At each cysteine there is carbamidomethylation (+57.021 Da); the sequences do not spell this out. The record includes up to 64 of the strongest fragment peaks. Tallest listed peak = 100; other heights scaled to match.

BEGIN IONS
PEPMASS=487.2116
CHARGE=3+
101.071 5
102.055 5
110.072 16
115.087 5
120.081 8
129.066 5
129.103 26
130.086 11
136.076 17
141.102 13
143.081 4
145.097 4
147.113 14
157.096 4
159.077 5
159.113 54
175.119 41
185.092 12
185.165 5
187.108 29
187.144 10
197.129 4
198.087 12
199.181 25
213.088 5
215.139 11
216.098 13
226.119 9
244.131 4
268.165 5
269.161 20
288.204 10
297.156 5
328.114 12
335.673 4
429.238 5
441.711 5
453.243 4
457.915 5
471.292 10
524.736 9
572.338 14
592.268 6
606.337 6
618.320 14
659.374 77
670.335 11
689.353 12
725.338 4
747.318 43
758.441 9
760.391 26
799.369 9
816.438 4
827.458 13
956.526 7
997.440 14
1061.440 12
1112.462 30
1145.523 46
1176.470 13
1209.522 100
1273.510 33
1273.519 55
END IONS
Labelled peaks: {"102.055": "imm. E", "136.076": "imm. Y", "159.113": "a2", "175.119": "y1", "187.108": "b2", "328.114": "int(PDD)", "335.673": "y5++", "606.337": "y5-CH4SO", "670.335": "y5", "997.440": "y8-CH4SO", "1061.440": "y8", "1112.462": "y9-CH4SO", "1176.470": "y9", "1209.522": "y10-CH4SO", "1273.519": "y10"}
Top hit: VSPDDM[Oxidation]EGM[Oxidation]YKR [very high, 99%]
Modified residues: oxidation on M6 and oxidation on M9
Theoretical neutral mass: 1458.6119 Da
Error: +0.7 ppm
Bonds covered: 5 of 11
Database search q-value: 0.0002
Protein: 60S ribosomal protein L5, putative (Tb09.244.2730, Q38CY8)
Species: Trypanosoma brucei
Precursor neutral mass: 1458.613 Da
Order not fixed by the main ion series: V1-S2, D5-E7, G8-K11

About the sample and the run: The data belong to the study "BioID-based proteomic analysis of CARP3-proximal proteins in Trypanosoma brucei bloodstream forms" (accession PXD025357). Sample from Trypanosoma brucei. The proteins were cleaved with trypsin. MS used: Q Exactive. Fragments with a clear isotope pattern were recalculated as singly charged ions.